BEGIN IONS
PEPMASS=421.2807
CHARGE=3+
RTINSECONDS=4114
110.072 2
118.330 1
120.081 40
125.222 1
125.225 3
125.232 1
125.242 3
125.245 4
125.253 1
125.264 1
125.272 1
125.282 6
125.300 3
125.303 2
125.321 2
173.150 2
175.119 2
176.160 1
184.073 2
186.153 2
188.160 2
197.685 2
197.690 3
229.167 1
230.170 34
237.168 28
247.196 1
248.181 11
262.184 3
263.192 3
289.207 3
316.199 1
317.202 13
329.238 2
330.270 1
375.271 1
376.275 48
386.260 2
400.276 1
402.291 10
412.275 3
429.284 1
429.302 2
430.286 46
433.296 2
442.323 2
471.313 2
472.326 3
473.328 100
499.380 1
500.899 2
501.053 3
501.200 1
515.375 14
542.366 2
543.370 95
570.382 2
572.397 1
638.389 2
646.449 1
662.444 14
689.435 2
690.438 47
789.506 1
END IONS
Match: (+229.16)-SLLFVPK(+229.16) - 0.99
Calculated mass: 1260.8211 Da
Precursor error: -0.7 ppm
Intensity explained: 83%
Observed mass: 1260.820 Da
Peaks accounted for: 376.275 is y1 +K(+229.16), 473.328 is y2 +P, 237.168 is y2^2, 572.397 is y3 +V, 317.202 is b1 +(+229.16)-S, 430.286 is b2 +L, 543.370 is b3 +L, 690.438 is b4 +F, 789.506 is b5 +V, 412.275 is b2-H2O, 289.207 is a1, 402.291 is a2, 515.375 is a3, 662.444 is a4, 120.081 is imm(F), 230.170 is whole tag

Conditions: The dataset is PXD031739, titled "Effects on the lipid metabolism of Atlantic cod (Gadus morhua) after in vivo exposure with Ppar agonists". Taxon: Gadus morhua. The sample: material: liver. The sample was digested using trypsin. Note that the data were acquired on Q Exactive with HCD fragmentation.